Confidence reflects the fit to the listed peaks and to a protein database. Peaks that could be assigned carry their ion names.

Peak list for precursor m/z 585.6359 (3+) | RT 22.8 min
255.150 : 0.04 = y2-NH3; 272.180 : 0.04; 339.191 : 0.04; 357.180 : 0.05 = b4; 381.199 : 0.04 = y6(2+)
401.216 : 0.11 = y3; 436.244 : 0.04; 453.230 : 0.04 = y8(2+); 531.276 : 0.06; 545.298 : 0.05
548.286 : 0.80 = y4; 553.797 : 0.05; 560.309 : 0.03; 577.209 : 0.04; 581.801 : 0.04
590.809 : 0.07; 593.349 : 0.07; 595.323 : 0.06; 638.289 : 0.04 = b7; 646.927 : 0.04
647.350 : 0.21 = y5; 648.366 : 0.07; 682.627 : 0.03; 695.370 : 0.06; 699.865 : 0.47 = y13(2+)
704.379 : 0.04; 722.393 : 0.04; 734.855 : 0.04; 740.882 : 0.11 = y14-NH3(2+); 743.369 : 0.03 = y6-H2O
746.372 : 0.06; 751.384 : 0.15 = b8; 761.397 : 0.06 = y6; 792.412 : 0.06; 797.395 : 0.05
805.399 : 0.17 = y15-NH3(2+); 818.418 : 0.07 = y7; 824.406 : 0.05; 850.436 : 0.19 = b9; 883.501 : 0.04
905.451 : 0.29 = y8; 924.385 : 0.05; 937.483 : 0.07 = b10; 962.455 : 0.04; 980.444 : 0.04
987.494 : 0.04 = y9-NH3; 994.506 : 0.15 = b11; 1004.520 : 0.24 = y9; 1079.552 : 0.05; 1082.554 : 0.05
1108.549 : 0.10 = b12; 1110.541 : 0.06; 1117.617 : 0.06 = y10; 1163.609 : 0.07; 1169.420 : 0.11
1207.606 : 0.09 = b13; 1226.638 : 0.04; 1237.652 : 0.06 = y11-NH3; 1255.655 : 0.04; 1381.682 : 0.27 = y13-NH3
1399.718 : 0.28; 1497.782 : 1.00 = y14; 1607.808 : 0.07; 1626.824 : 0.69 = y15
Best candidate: GAEVGSHIVSGNVFEPR (0.99)
Elemental formula: C76H119N23O25; Theoretical neutral mass: 1753.8747 Da; Precursor error: +6.3 ppm; Share of listed intensity explained: 73%; Cleavages seen: 11 of 16; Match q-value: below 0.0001; Precursor neutral mass: 1753.886 Da; Residues whose order the peaks leave open: G1-A2, G5-H7, E15-R17

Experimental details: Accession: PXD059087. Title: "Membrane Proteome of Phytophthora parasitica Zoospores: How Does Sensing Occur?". Species: Phytophthora nicotianae. Conditions of this sample: material: zoospore flagella membrane fraction; time: zoospore stage; medium: V8 liquid medium, then 2% water agar for 7 days, zoospores released in water; extract: membrane-enriched (Mem-PER), SDS-PAGE gel band in-gel tryptic digest. Enzymatic digestion was performed using trypsin. What were the spectra measured on? timsTOF Pro.